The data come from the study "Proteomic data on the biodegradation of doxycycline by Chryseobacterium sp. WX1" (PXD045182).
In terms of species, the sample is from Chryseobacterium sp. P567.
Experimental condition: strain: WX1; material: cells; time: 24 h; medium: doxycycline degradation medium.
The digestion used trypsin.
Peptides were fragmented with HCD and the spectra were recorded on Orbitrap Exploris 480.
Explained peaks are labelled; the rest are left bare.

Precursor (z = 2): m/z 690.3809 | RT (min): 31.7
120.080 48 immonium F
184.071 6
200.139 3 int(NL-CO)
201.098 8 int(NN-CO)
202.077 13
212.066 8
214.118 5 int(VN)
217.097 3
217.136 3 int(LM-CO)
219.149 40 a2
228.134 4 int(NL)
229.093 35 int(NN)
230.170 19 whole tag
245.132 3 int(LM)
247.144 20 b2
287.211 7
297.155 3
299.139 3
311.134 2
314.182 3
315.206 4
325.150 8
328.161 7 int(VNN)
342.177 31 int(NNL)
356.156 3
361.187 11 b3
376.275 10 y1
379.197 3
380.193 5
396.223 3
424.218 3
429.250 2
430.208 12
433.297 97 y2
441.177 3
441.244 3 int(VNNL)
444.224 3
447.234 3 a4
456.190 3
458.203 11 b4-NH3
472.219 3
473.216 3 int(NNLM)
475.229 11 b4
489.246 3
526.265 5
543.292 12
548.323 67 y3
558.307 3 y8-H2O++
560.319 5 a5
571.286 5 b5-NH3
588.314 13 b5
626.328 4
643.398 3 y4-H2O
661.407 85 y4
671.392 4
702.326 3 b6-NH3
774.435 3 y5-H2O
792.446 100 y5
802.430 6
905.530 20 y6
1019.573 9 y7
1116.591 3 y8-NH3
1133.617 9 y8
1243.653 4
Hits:
  FVNNLMLDGK[TMT6plex] - 0.99
Chemical formula: C59[13C]4H103N14[15N]O17S; Calculated mass: 1378.7482 Da; Bond coverage: 8 of 9; Order not fixed by the main ion series: F1-V2